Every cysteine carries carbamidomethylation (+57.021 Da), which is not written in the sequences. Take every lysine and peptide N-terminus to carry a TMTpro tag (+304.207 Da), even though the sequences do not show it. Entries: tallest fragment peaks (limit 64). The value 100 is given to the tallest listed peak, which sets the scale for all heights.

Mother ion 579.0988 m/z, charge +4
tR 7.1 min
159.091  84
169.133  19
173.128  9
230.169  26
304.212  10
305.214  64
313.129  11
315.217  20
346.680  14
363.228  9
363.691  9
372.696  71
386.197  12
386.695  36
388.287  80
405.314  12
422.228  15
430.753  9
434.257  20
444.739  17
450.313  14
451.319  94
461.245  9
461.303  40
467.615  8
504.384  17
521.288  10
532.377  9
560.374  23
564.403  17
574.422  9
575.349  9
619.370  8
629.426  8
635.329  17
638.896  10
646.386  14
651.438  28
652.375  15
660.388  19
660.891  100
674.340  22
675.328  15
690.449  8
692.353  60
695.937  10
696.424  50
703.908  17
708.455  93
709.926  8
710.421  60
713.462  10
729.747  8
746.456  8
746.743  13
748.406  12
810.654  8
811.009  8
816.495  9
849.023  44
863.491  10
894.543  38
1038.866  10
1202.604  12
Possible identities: {"ESNGPVKVWGSIK": 0.99}
Formula: C87[13C]21H176N20[15N]6O28
Precursor mass error: -0.6 ppm
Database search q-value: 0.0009
Source protein: Superoxide dismutase [Cu-Zn] (SOD1, P00441)
Position in protein: 25-37
Organism: Homo sapiens
Assigned peaks:
159.091  84 "immonium W"
169.133  19 "?"
173.128  9 "?"
230.169  26 "?"
304.212  10 "?"
305.214  64 "whole tag"
313.129  11 "?"
315.217  20 "?"
346.680  14 "?"
363.228  9 "?"
363.691  9 "?"
372.696  71 "?"
386.197  12 "?"
386.695  36 "?"
388.287  80 "?"
405.314  12 "?"
422.228  15 "?"
430.753  9 "?"
434.257  20 "b1"
444.739  17 "?"
450.313  14 "?"
451.319  94 "y1"
461.245  9 "?"
461.303  40 "?"
467.615  8 "?"
504.384  17 "int. VK-CO"
521.288  10 "b2"
532.377  9 "int. VK"
560.374  23 "?"
564.403  17 "y2"
574.422  9 "?"
575.349  9 "?"
619.370  8 "?"
629.426  8 "int. PVK"
635.329  17 "b3"
638.896  10 "?"
646.386  14 "?"
651.438  28 "y3"
652.375  15 "b7-NH3^2"
660.388  19 "?"
660.891  100 "b7^2"
674.340  22 "b4-H2O"
675.328  15 "b4-NH3"
690.449  8 "y4-H2O"
692.353  60 "b4"
695.937  10 "?"
696.424  50 "?"
703.908  17 "?"
708.455  93 "y4"
709.926  8 "?"
710.421  60 "b8^2"
713.462  10 "y7^2"
729.747  8 "?"
746.456  8 "?"
746.743  13 "?"
748.406  12 "?"
810.654  8 "?"
811.009  8 "?"
816.495  9 "?"
849.023  44 "?"
863.491  10 "?"
894.543  38 "y5"
1038.866  10 "?"
1202.604  12 "?"

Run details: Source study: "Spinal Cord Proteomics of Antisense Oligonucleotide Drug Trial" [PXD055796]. The material is from Homo sapiens. Sample details: run type: fraction series; material: spinal cord tissue; extract: high-pH reversed-phase peptide fraction; fraction: 25. Peptides were produced with trypsin as the protease. The spectra come from Orbitrap Astral, and fragmentation was by HCD.